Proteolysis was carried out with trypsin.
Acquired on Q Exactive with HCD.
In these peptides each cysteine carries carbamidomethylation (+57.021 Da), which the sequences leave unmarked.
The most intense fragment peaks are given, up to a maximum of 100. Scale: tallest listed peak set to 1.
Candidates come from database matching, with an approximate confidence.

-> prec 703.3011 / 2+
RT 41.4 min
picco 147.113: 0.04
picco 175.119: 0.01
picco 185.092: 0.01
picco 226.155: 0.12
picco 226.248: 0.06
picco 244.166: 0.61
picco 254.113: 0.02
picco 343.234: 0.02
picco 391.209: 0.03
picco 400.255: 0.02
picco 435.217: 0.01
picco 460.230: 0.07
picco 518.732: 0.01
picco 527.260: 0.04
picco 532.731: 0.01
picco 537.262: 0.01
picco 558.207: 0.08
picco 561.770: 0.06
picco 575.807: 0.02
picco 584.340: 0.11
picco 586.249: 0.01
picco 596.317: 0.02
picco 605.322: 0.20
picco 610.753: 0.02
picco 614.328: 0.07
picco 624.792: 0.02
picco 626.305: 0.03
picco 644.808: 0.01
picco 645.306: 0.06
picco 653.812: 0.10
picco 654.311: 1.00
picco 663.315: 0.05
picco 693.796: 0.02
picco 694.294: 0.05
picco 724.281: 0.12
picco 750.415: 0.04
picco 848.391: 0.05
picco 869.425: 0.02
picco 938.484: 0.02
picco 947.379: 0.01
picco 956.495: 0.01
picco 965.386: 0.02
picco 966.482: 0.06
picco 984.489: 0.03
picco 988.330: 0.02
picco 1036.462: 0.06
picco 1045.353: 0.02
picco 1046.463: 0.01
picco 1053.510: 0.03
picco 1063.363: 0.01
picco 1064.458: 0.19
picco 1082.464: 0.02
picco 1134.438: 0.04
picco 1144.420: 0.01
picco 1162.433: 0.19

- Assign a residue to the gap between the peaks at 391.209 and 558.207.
  The residue mass of serine (S) with phosphorylation is 166.998, which matches the gap of 166.998.

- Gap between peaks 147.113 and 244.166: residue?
  With a residue mass of 97.053, proline (P) matches the gap of 97.053.

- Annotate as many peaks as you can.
  147.113 → y1 +K
244.166 → y2 +P
343.234 → y3 +V
400.255 → y4 +G
584.340 → y6 +PS
848.391 → y8 +PS[Phospho]
586.249 → y10²⁺ +RS[Phospho]
391.209 → b3 +SFR
558.207 → b4 +S[Phospho]
1063.363 → b9
1162.433 → b10 +V
226.155 → y2-H2O
750.415 → y8-H3PO4
537.262 → y10-H3PO4²⁺
460.230 → b4-H3PO4
724.281 → b6-H3PO4
988.330 → b8-H2O
965.386 → b9-H3PO4
1045.353 → b9-H2O
1064.458 → b10-H3PO4
1144.420 → b10-H2O
532.731 → b10-H3PO4²⁺
1134.438 → a10
654.311 → p-H3PO4²⁺
694.294 → p-H2O²⁺
185.092 → internal-PS

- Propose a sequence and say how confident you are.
  SFRS[Phospho]PS[Phospho]PSGVPK
Reliability: 99%
Close rivals: none in contention

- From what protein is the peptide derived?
  Peptidyl-prolyl cis-trans isomerase CYP63 (CYP63, Q9LY75), residues 400 to 411.